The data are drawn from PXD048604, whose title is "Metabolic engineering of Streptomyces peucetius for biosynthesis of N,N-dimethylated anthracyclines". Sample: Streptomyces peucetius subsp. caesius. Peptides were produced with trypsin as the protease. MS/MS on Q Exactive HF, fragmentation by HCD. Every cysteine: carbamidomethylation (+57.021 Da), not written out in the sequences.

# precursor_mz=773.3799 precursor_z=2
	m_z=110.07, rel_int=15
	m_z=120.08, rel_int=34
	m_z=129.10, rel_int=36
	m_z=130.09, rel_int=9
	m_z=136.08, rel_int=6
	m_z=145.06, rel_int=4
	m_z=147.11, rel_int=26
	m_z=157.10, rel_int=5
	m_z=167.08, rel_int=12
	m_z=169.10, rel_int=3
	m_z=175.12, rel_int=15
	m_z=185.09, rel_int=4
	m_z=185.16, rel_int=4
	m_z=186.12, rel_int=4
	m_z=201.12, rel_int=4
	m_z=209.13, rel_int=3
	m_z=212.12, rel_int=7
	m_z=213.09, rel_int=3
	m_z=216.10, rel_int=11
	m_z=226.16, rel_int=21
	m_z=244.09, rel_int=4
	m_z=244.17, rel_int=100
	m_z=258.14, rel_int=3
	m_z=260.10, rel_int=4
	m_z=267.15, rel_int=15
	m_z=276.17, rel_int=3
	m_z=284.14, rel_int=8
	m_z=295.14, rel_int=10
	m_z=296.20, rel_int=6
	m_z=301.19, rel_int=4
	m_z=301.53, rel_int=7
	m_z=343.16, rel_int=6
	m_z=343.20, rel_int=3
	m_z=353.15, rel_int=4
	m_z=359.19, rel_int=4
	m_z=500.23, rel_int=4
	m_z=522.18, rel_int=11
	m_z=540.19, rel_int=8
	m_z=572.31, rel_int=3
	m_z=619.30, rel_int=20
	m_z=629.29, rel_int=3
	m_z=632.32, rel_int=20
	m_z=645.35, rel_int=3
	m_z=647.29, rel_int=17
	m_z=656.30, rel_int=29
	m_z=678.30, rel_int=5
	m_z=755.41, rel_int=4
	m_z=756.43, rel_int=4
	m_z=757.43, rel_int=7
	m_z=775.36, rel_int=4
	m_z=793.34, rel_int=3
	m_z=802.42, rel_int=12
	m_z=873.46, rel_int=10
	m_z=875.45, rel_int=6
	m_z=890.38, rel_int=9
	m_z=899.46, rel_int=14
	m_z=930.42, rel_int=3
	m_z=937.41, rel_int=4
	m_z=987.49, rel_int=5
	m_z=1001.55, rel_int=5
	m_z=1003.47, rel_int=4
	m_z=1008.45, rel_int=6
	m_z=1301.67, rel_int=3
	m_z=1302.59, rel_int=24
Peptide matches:
1. FFASGHPWSGLDPK, confident, 99%
Modifications: none
Formula: C74H100N18O19
Theoretical neutral mass: 1544.7412 Da
Backbone bonds with an ion: 5 of 13
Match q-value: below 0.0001
Residues whose order the peaks leave open: A3-H6, P7-W8, S9-D12
Fragment ions:
  110.07 imm. H
  120.08 imm. F
  129.10 y1-H2O
  130.09 y1-NH3
  145.06 internal SG
  147.11 y1
  185.09 internal DP-CO
  213.09 internal DP
  216.10 internal ASG
  226.16 y2-H2O
  244.17 y2
  258.14 internal SGL
  267.15 a2
  284.14 internal PW
  295.14 b2
  500.23 b9-H2O^2
  619.30 a6
  647.29 b6
  656.30 internal PWSGLD
  899.46 y8
  930.42 b8
  1302.59 b12